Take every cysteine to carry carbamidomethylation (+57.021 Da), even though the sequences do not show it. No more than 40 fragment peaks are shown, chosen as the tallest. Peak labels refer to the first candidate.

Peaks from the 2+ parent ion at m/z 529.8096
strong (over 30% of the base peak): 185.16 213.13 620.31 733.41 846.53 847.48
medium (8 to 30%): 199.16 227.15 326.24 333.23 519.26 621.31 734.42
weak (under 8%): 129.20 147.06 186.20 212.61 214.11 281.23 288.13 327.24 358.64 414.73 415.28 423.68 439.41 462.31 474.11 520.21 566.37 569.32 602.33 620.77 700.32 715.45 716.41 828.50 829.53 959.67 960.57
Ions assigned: y1+ +K = 147.06; y3+ +GE = 333.23; y4+ +E = 462.31; y5+ +G = 519.26; y6+ +T = 620.31; y7+ +L = 733.41; y8+ +I = 846.53; y8++ = 423.68; y9+ +I = 959.67; b2+ +VI = 213.13; b3+ +I = 326.24; b4+ +L = 439.41; y1-H2O+ = 129.20; y6-H2O+ = 602.33; y7-H2O+ = 715.45; y8-H2O+ = 828.50; y8-H2O++ = 414.73; a2+ = 185.16; y5+ M+1 = 520.21; y7+ M+1 = 734.42; y8+ M+1 = 847.48; y9+ M+1 = 960.57
Candidate peptides:
#1 VIILTGEGEK: high
Mods: none
Monoisotopic mass: 1057.6019 Da
Cleavages seen: 8 of 9
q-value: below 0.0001
Protein match: Enoyl-CoA hydratase/isomerase (Nmar_1308, A9A2G5)
Residues: 49-58
Precursor neutral mass: 1057.605 Da
Order taken from the database: G8-E9

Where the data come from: The specimen is from Nitrosopumilus maritimus SCM1. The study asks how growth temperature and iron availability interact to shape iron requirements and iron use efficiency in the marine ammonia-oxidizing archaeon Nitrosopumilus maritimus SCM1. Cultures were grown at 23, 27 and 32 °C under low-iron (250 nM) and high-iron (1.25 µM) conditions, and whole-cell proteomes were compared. Experimental condition: strain: SCM1; material: whole cells; medium: trace metal clean medium with 1 mM ammonia. Proteins were digested with trypsin. Source instrument: Orbitrap Fusion. Expect fragment mass errors of up to 0.5 m/z.